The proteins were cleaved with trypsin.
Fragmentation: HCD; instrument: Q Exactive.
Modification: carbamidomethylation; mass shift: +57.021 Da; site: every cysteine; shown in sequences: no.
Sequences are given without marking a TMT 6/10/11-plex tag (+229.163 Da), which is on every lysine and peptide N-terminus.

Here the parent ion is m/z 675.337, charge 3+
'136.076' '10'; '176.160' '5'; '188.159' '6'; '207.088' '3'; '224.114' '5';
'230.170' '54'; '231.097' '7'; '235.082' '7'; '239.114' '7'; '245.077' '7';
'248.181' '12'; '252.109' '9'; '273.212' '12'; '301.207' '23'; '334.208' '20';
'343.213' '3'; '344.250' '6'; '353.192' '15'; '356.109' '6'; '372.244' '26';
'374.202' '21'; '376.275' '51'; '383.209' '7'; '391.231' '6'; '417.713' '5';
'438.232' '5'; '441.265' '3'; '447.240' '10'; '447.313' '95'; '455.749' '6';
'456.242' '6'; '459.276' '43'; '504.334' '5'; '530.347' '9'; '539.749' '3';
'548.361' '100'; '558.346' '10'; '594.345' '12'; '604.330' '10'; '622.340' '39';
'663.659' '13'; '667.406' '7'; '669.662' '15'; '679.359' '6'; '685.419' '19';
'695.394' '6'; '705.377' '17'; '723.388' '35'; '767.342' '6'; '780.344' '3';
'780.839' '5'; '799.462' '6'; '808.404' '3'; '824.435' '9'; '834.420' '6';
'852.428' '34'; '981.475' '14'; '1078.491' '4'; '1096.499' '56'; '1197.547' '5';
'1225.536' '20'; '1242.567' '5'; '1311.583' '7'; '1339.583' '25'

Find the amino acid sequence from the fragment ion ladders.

The precursor ion at m/z 675.337 carries charge 3+, so its neutral mass is 2022.989 Da.

The y ions, taken from the C-terminus, build up from water plus a proton (19.018):
y1 376.275: +357.257 = K(+229.16)
y2 447.313: +71.038 = A
y3 548.361: +101.048 = T
y4 685.419: +137.058 = H
y5 799.462: +114.043 = N
Difference between MH+ and the last y ion: 1224.53 = unidentified residues

The b series goes from the N-terminus, and its starting value is a proton (1.007):
b1 301.207: +300.200 = A with the terminal +229.16
b2 372.244: +71.037 = A
b3 459.276: +87.032 = S
b4 622.340: +163.064 = Y
b5 723.388: +101.048 = T
b6 852.428: +129.040 = E
b7 981.475: +129.047 = E
b8 1096.499: +115.024 = D
b9 1225.536: +129.037 = E
b10 1339.583: +114.047 = N

This spectrum was matched to AASYTEEDENHTAK, which has a computed mass of 2022.990 Da.

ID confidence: 0.99
Peak labels: y3 548.361; y2 447.313; b8 1096.499; tag ion 230.170; y1 376.275; b3 459.276; b4 622.340; b5 723.388; b6 852.428; b2 372.244; b10 1339.583; b1 301.207; b9 1225.536; y4-H2O^2 334.208; y4 685.419; b5-H2O 705.377; precursor-NH3^3 669.662; b7 981.475; a4 594.345; a1 273.212; b4-H2O 604.330; imm(Y) 136.076; y3-H2O 530.347; int. NH 252.109; a6 824.435; y4-H2O 667.406; a10 1311.583; int. TE 231.097; int. HT 239.114; int. ED 245.077; y5 799.462; y6-NH3^2 456.242; y5-H2O^2 391.231; y6-H2O^2 455.749; b6-H2O 834.420; a2 344.250; a5 695.394; b12-NH3^2 780.839; a9 1197.547; int. NH-CO 224.114; b8-H2O 1078.491; y4^2 343.213; b12-H2O^2 780.344; b3-H2O 441.265